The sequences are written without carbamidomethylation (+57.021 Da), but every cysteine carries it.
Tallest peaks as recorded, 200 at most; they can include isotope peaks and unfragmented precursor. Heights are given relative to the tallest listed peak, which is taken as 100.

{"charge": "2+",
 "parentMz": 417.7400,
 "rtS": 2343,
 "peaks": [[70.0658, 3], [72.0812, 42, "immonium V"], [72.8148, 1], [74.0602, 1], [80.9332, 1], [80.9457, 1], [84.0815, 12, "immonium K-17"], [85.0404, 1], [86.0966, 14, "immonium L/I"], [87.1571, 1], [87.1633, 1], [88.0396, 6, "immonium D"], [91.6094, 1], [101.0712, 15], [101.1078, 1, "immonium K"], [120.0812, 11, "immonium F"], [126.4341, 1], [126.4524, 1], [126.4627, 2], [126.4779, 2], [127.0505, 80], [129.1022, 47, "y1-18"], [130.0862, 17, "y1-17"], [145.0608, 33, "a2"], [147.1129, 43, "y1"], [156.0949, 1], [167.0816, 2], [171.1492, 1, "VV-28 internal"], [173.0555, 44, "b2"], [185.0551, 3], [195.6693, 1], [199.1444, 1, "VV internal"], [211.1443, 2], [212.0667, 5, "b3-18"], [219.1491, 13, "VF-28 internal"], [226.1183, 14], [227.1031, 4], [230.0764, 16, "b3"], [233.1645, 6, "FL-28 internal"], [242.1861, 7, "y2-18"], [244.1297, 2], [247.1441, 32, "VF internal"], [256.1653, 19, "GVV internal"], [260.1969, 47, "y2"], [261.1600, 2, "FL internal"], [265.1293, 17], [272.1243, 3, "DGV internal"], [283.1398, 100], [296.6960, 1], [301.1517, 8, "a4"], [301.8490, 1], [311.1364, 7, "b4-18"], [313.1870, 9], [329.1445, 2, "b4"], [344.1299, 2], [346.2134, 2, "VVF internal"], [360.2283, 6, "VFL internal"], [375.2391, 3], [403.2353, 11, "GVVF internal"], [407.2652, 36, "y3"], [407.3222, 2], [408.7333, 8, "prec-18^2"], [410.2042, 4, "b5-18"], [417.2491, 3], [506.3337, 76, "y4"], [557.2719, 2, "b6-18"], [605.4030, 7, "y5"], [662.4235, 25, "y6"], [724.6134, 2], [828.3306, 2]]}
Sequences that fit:
1) GDGVVFLK, confident, 99%
Calculated mass: 833.4647 Da | Precursor error: +0.9 ppm | Intensity explained: 69% | Bond coverage: 6 of 7 | Protein: Uncharacterized protein (SMACR_05066, A0A8S8ZZA4) | Residues: 73-80

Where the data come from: Sample: Sordaria macrospora. Sample conditions: strain: R19027 (wild type); genotype: wild type; genome: PRJNA391581; material: mycelium; time: 7 days; medium: BMM liquid medium; method: trypsin digestion, pH 8. The protease here was trypsin.